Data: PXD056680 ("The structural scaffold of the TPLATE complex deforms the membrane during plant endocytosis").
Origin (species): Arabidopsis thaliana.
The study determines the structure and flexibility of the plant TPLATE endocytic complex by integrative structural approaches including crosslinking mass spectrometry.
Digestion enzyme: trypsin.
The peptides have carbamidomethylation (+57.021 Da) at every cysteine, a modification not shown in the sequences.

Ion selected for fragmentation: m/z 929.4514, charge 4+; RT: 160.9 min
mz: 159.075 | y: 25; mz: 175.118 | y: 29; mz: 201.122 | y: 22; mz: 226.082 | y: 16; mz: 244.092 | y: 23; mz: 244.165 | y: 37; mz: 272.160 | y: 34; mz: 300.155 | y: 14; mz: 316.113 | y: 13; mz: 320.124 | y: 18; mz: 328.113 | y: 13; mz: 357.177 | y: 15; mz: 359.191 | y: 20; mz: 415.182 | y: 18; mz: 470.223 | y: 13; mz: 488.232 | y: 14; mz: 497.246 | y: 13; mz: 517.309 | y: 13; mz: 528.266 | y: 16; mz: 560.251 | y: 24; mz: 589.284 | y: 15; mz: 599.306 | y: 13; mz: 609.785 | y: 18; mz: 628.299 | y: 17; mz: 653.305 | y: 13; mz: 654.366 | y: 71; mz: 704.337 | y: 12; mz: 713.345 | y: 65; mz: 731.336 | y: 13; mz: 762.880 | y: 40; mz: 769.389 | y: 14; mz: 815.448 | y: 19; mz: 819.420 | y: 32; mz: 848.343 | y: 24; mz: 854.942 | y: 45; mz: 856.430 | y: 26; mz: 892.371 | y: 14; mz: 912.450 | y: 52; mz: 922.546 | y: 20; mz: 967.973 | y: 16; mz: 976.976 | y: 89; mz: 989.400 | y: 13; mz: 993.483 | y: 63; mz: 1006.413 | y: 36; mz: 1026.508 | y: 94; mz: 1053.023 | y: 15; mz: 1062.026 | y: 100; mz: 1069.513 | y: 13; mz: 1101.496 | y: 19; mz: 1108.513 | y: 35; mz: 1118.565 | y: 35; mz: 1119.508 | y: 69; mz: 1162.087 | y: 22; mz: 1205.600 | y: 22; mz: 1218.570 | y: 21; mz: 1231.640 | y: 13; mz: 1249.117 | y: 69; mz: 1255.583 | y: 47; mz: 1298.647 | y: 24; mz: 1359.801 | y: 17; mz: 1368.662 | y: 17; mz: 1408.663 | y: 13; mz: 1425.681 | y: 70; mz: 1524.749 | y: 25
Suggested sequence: no reliable match